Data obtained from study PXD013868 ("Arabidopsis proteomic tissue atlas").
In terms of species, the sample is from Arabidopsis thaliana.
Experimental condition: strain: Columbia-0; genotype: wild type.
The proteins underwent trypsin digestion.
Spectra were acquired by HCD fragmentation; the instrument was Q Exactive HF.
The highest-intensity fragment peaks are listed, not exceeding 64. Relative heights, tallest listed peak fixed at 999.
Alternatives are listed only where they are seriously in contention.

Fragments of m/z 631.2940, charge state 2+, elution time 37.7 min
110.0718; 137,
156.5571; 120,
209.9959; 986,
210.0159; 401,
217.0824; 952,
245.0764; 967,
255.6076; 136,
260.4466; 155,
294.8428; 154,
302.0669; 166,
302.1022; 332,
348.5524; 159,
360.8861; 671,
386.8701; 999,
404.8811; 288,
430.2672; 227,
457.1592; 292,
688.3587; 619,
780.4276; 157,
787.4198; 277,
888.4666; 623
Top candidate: DEETVEESPVK (firm)
Modifications: none | Calculated mass: 1260.5721 Da | Error: +1.0 ppm | Matched intensity: 45% | Cleavages seen: 5 of 10 | Precursor neutral mass: 1260.573 Da
Labelled peaks: 217.0824 [a2], 245.0764 [b2], 430.2672 [y4], 457.1592 [b4-H2O], 688.3587 [y6], 787.4198 [y7], 888.4666 [y8]